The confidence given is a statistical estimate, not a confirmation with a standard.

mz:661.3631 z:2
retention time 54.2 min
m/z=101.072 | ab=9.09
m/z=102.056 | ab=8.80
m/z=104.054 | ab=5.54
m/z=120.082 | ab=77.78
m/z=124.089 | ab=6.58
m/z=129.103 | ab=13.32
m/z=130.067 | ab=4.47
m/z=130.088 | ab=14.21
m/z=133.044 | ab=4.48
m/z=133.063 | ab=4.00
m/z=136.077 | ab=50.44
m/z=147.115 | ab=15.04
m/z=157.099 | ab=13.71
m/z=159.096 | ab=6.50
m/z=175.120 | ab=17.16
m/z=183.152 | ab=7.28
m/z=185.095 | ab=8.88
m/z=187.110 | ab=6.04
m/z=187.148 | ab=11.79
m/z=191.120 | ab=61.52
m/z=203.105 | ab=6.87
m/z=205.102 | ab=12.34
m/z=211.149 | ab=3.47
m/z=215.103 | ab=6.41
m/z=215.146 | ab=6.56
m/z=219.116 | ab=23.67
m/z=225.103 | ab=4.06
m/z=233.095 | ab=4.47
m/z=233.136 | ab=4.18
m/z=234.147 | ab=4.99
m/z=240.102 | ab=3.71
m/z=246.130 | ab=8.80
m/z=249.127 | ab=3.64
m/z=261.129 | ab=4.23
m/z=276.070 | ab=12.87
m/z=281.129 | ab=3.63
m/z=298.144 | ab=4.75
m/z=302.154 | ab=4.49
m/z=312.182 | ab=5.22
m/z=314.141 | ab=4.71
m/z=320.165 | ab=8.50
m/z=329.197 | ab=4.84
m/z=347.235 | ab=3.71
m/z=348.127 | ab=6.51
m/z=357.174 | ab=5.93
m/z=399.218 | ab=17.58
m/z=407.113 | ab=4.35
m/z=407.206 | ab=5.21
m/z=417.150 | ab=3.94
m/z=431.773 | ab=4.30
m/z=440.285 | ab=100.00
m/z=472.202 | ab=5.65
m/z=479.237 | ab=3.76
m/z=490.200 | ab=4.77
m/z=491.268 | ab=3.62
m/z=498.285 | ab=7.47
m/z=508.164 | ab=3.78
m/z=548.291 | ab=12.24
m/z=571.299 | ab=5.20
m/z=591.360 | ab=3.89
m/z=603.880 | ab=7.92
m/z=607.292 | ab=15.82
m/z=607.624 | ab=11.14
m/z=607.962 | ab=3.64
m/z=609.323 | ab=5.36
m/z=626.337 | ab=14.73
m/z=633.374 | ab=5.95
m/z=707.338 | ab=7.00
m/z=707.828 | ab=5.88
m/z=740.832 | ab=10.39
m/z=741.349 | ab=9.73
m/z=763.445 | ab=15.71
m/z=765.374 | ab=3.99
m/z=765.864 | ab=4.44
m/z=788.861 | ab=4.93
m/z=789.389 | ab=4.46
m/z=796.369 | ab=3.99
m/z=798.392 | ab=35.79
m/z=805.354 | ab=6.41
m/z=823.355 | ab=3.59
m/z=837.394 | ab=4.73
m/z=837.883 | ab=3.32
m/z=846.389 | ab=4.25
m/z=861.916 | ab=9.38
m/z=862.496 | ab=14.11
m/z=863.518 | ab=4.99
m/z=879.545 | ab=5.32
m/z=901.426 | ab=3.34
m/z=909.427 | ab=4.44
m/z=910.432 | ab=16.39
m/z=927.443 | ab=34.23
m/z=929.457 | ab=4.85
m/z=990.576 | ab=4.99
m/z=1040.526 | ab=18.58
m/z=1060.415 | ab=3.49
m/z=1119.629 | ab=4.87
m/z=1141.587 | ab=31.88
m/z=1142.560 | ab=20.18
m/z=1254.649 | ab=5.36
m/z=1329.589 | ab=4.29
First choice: TTEQVTAMLLSK, 0.90
Modifications: none; Monoisotopic mass: 1320.6959 Da; Cleavages seen: 7 of 11; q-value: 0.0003; From protein: Heat shock 70 kDa protein 4 (HSPA4, P34932); Location: 113-124; Observed mass: 1320.712 Da; Order not fixed by the main ion series: Q4-V5, T6-A7, M8-L9
Fragment assignments: 101.072 -> Q immonium | 102.056 -> E immonium | 104.054 -> M immonium | 129.103 -> y1-H2O | 130.088 -> y1-NH3 | 147.115 -> y1 | 185.095 -> b2-H2O | 203.105 -> b2 | 234.147 -> y2 | 314.141 -> b3-H2O | 347.235 -> y3 | 591.360 -> y5 | 763.445 -> y7 | 990.576 -> y9 | 1119.629 -> y10

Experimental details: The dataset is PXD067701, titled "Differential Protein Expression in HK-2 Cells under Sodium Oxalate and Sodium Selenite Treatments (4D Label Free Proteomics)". The biological material was derived from Homo sapiens. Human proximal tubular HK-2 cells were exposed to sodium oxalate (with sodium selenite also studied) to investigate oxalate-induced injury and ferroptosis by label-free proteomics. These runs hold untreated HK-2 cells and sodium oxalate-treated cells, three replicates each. Recorded for this sample: strain: HK-2; material: cells; treatment: sodium oxalate. Digestion was done with trypsin. The peptide ions were fragmented by HCD; the mass spectrometer was Q Exactive.